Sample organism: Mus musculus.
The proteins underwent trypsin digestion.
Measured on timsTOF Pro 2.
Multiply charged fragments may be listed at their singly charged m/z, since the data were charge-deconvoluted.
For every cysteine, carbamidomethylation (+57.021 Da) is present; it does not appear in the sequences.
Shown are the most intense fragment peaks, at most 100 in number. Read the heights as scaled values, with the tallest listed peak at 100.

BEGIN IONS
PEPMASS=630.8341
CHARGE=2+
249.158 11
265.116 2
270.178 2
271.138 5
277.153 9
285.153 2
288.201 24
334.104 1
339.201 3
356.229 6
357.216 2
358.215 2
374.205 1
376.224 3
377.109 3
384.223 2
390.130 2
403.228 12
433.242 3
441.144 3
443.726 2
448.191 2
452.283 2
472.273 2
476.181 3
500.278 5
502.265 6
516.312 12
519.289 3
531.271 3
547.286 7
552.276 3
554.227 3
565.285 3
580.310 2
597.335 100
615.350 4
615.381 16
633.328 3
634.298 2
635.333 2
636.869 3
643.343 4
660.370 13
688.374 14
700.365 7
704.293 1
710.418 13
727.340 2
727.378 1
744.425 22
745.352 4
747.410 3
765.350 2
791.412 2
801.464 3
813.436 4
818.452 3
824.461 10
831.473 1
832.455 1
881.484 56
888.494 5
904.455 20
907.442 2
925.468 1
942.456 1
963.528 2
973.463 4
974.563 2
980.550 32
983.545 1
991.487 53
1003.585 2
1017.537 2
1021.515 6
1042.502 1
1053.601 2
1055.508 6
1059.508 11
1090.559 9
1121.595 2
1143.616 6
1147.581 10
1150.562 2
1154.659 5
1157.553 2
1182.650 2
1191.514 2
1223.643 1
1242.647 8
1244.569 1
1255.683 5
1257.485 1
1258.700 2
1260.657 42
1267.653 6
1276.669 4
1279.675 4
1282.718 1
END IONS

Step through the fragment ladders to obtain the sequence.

The neutral mass of the precursor (m/z 630.8341, 2+) is 1259.654 Da.

Reading from the C-terminal end, the y series starts at water plus a proton (19.018):
y2 288.201: +269.183 = a gap that fits L/I + R (order open)
y3 403.228: +115.027 = D
y4 516.312: +113.084 = L/I
y5 615.381: +99.069 = V
y6 744.425: +129.044 = E
y7 904.455: +160.030 = C(+57.02)
y8 991.487: +87.032 = S
y9 1090.559: +99.072 = V
y10 1147.581: +57.022 = G
Mass difference, last y ion to MH+: 113.08 = L/I

From the N-terminus, the b series, with one proton (1.007) as its origin:
b? 270.178: +269.171 = a gap that fits L/I + R (order open)
b? 357.216: +87.038 = S
b? 745.352: +388.136 = an unread stretch
b? 973.463: +228.111 = a gap that fits D + L/I, or E + V, or M + P (order open)
(MH+ - H2O) less the final b ion: 269.19 = a gap that fits L/I + R (order open)

Sequence with mass gaps: LGVSCEVLD[gap 269.183]. I and L are not distinguished.

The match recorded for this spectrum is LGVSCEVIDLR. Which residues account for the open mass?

LR accounts for the 269.183 gap (calc. 269.185).
Its calculated mass is 1259.654 Da, and the precursor gives 1259.654.

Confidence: 99%
Fragment ions: 270.178 is b3 | 288.201 is y2 | 339.201 is b4-H2O | 357.216 is b4 | 377.109 is internal SCE | 403.228 is y3 | 443.726 is y7-H2O^2 | 476.181 is internal VSCE | 516.312 is y4 | 565.285 is y10-H2O^2 | 615.381 is y5 | 727.340 is b7-H2O | 744.425 is y6 | 745.352 is b7 | 904.455 is y7 | 973.463 is b9 | 991.487 is y8 | 1090.559 is y9 | 1147.581 is y10 | 1260.657 is precursor